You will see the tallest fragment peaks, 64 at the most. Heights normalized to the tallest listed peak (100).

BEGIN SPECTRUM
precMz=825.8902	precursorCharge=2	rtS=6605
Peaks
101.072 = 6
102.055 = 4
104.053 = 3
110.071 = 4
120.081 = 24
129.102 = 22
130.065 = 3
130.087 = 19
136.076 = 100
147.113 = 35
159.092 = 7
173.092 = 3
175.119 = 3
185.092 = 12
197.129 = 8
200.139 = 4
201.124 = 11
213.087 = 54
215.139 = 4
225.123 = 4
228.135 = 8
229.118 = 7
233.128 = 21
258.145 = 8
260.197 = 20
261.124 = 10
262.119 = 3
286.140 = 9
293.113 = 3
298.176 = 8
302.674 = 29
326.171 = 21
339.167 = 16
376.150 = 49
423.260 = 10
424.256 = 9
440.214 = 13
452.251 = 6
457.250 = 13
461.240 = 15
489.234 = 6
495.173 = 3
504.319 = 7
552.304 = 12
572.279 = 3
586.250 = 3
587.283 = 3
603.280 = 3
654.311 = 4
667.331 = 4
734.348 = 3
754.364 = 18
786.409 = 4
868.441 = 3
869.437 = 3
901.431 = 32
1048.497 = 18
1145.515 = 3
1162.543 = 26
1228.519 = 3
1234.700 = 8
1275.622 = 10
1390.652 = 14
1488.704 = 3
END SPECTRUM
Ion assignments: y1 (147.113) | y2 (260.197) | y3 (423.260) | y4 (552.304) | y5 (667.331) | y6 (754.364) | y7 (901.431) | y8 (1048.497) | y9 (1162.543) | y10 (1275.622) | y11 (1390.652) | b2 (261.124) | b3 (376.150) | b4 (489.234) | b5 (603.280) | b10 (1228.519) | y1-H2O (129.102) | y1-NH3 (130.087) | y9-NH3 (1145.515) | b5-NH3 (586.250) | a2 (233.128) | a4 (461.240) | int(PD-CO) (185.092) | int(IN-CO) (200.139) | int(DI-CO) (201.124) | int(PD) (213.087) | int(IN) (228.135) | int(DI) (229.118) | int(NF) (262.119) | int(EY) (293.113) | int(PDI) (326.171) | int(PDIN) (440.214) | int(SDEY) (495.173) | int(PDINF) (587.283) | int(PDINFF) (734.348) | imm(E) (102.055) | imm(F) (120.081) | imm(Y) (136.076)
Rank 1: YPDINFFSDEYLK (firm)
PTMs: none
Formula: C79H107N15O24
Precursor mass error: +2.7 ppm
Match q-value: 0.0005
Precursor neutral mass: 1649.766 Da

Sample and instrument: Experimental condition: organism: mouse gut metagenome; material: faeces. Proteolysis: trypsin. The instrument was Q Exactive HF, and the fragmentation method was HCD.